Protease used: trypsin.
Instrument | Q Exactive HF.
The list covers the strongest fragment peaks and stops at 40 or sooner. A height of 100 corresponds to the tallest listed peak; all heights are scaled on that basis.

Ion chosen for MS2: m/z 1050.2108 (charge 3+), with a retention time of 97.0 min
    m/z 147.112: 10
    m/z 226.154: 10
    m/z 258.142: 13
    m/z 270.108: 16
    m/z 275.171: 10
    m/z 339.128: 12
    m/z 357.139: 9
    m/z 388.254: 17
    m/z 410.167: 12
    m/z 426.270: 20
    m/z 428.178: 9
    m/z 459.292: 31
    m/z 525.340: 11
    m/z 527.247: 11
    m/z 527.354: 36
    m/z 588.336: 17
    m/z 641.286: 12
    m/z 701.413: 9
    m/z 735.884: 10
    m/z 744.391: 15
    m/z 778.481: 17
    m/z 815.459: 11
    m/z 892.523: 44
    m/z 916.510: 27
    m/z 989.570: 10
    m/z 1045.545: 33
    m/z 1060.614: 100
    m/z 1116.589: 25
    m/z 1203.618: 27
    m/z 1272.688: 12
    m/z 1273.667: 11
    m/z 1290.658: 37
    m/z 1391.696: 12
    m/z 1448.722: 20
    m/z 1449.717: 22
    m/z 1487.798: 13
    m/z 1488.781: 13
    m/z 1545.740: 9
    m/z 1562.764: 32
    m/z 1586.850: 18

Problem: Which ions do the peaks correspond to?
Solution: 147.112: y1, 275.171: y2, 388.254: y3, 459.292: y4, 588.336: y5, 701.413: y6, 815.459: y7, 916.510: y8, 1045.545: y9, 1116.589: y10, 1203.618: y11, 1290.658: y12, 1391.696: y13, 1448.722: y14, 1562.764: y15, 226.154: b2, 778.481: b7, 892.523: b8, 989.570: b9, 1060.614: b10, 1272.688: b12, 744.391: b15^2, 1586.850: b16, 258.142: y2-NH3, 1545.740: y15-NH3, 735.884: b15-NH3^2, 270.108: int PDG, 357.139: int PDGS, 428.178: int PDGSA, 527.247: int PDGSAV, 1449.717: y14 M+1

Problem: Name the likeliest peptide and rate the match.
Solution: KPTPIQLNPAPDGSAVNGTSSAETNLEALQK
P(correct): 99%

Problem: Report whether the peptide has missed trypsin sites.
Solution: No, none.

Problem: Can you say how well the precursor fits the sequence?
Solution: Theoretical m/z 1050.2089; mass error +1.8 ppm.

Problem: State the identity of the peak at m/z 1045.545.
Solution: The signal at m/z 1045.545 corresponds to y9, namely the last 9 residues (ETNLEALQK), charge 1+.

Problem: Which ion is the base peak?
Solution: m/z 1060.614 corresponds to b10, i.e. the first 10 residues (KPTPIQLNPA), charge 1+.